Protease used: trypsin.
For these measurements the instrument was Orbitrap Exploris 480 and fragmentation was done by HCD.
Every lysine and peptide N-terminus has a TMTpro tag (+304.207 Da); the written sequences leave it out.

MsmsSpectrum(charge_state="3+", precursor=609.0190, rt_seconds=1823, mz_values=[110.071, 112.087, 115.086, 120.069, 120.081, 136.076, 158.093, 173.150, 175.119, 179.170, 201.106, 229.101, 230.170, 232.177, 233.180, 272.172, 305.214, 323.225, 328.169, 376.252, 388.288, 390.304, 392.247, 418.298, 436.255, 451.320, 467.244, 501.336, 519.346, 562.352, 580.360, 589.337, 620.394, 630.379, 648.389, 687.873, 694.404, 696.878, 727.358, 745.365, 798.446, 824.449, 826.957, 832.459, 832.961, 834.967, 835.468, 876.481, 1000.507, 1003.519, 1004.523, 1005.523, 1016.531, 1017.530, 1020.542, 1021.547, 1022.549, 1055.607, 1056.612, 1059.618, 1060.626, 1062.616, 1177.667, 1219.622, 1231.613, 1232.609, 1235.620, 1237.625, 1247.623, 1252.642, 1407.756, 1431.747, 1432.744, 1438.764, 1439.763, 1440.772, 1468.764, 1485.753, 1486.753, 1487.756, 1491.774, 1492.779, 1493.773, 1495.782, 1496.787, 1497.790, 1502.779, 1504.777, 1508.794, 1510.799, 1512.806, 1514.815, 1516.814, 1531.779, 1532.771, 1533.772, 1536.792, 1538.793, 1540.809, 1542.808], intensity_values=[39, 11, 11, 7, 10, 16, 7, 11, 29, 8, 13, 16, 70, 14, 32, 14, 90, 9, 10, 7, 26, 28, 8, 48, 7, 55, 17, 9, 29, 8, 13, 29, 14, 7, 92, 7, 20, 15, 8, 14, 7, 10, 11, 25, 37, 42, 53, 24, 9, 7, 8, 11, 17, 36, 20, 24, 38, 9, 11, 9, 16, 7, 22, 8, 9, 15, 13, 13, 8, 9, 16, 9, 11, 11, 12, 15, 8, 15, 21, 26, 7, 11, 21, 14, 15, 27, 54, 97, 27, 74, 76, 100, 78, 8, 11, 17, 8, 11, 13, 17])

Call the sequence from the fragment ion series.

The precursor at m/z 609.0190, charge 3+, has a neutral mass of 1824.035 Da.

The y ions, taken from the C-terminus, build up from water plus a proton (19.018):
y1 451.320: +432.302 = K(+304.21)
y2 580.360: +129.040 = E
y3 694.404: +114.044 = N
y ion 1177.667: +483.263 = an unread stretch
y ion 1407.756: +230.089 = a gap that fits E + T, or M + V (order open)
From the final y ion to the full peptide (MH+): 417.29 = L/I with the terminal +304.21

b series, read from the N-terminus, beginning at a proton (1.007):
b1 418.298: +417.291 = L/I with the terminal +304.21
b2 519.346: +101.048 = T
b3 648.389: +129.043 = E
b5 876.481: +228.092 = a gap that fits D + L/I, or E + V, or M + P, or N + N (order open)

Across the two ladders, b 876.481 to the complement of y 694.404: 255.16 = a gap that fits R + V (order open)

Combined: LTE{228.092}{255.16}NEK. These steps give only the mass of each gap. L stands for leucine or isoleucine, which have the same mass.

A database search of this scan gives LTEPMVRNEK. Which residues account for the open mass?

PM weighs 228.093, for the gap of 228.092.
VR weighs 255.170, for the gap of 255.16.
The peptide's calculated mass is 1824.042 Da.

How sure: 0.99
Annotated peaks: 112.087 is immonium R-17 | 305.214 is tag ion | 390.304 is a1 | 418.298 is b1 | 451.320 is y1 | 501.336 is b2-18 | 519.346 is b2 | 562.352 is y2-18 | 580.360 is y2 | 589.337 is y7^2+ | 620.394 is a3 | 630.379 is b3-18 | 648.389 is b3 | 687.873 is b9^2+ | 694.404 is y3 | 876.481 is b5 | 1177.667 is y7 | 1407.756 is y9